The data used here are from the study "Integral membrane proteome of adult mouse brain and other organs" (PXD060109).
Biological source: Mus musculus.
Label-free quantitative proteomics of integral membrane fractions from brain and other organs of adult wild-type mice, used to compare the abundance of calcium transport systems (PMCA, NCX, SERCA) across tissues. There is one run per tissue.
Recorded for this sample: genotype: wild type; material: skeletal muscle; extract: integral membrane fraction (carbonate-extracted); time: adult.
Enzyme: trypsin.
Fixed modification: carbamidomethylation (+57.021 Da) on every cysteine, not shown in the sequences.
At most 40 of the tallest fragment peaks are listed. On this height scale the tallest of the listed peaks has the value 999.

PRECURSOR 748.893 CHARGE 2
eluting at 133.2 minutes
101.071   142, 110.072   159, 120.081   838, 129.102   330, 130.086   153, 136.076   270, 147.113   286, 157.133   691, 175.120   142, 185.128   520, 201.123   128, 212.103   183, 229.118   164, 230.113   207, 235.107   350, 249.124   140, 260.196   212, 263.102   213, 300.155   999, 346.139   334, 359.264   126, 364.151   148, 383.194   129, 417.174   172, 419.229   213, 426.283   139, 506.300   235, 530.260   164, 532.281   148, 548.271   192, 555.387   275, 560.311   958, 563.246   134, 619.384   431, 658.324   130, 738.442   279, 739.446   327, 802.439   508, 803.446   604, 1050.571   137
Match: ALDFTQW[Oxidation]LM[Oxidation]VLK
How sure: 0.75
Close rivals: another sequence or form (0.25)
What each peak is:
101.071   142 = Imm-Q, 110.072   159 = ?, 120.081   838 = Imm-F, 129.102   330 = y1-H2O, 130.086   153 = y1-NH3, 136.076   270 = ?, 147.113   286 = y1, 157.133   691 = a2, 175.120   142 = ?, 185.128   520 = b2, 201.123   128 = LD-CO internal, 212.103   183 = TQ-H2O internal, 229.118   164 = LD internal, 230.113   207 = TQ internal, 235.107   350 = DF-CO internal, 249.124   140 = FT internal, 260.196   212 = y2, 263.102   213 = DF internal, 300.155   999 = b3, 346.139   334 = DFT-H2O internal, 359.264   126 = y3, 364.151   148 = DFT internal, 383.194   129 = ?, 417.174   172 = ?, 419.229   213 = ?, 426.283   139 = ?, 506.300   235 = y4, 530.260   164 = b5-H2O, 532.281   148 = ?, 548.271   192 = b5, 555.387   275 = y5-CH4SO, 560.311   958 = ?, 563.246   134 = ?, 619.384   431 = y5, 658.324   130 = b6-H2O, 738.442   279 = ?, 739.446   327 = ?, 802.439   508 = ?, 803.446   604 = ?, 1050.571   137 = y8